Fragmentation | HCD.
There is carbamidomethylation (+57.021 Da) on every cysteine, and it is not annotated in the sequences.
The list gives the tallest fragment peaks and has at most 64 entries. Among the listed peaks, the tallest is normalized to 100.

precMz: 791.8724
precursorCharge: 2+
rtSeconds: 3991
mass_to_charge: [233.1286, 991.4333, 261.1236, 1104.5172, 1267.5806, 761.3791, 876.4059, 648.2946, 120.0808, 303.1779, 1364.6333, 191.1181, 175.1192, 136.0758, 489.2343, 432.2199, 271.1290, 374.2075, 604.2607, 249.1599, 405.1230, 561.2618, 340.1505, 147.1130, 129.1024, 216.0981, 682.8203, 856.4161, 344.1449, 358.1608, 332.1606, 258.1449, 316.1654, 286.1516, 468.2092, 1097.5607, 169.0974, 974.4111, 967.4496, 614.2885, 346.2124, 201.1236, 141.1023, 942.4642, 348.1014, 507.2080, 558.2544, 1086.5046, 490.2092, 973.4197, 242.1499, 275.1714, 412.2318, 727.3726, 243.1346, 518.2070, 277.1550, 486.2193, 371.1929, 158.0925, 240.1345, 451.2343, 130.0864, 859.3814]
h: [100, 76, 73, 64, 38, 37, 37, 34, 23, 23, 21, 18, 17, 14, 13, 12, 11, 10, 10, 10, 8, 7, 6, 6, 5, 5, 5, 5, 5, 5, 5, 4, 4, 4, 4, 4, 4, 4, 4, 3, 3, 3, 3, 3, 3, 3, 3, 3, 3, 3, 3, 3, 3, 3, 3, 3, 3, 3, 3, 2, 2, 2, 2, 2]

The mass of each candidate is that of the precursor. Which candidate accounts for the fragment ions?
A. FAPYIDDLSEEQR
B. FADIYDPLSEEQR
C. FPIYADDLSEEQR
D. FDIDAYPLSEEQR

Choice A, FAPYIDDLSEEQR.

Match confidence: 0.99
Fragment assignments: 120.0808 = immonium F; 136.0758 = immonium Y; 141.1023 = int. AP-28; 158.0925 = y1-17; 169.0974 = int. AP; 175.1192 = y1; 191.1181 = a2; 201.1236 = int. LS; 233.1286 = int. PY-28; 249.1599 = int. YI-28; 261.1236 = int. PY; 277.1550 = int. YI; 286.1516 = y2-17; 303.1779 = y2; 316.1654 = b3; 332.1606 = int. APY; 344.1449 = int. IDD; 374.2075 = int. PYI; 432.2199 = y3; 489.2343 = int. PYID; 507.2080 = int. YIDD; 561.2618 = y4; 604.2607 = int. PYIDD; 648.2946 = y5; 682.8203 = y11(2+); 761.3791 = y6; 859.3814 = y7-17; 876.4059 = y7; 973.4197 = y8-18; 974.4111 = y8-17; 991.4333 = y8; 1086.5046 = y9-18; 1104.5172 = y9; 1267.5806 = y10; 1364.6333 = y11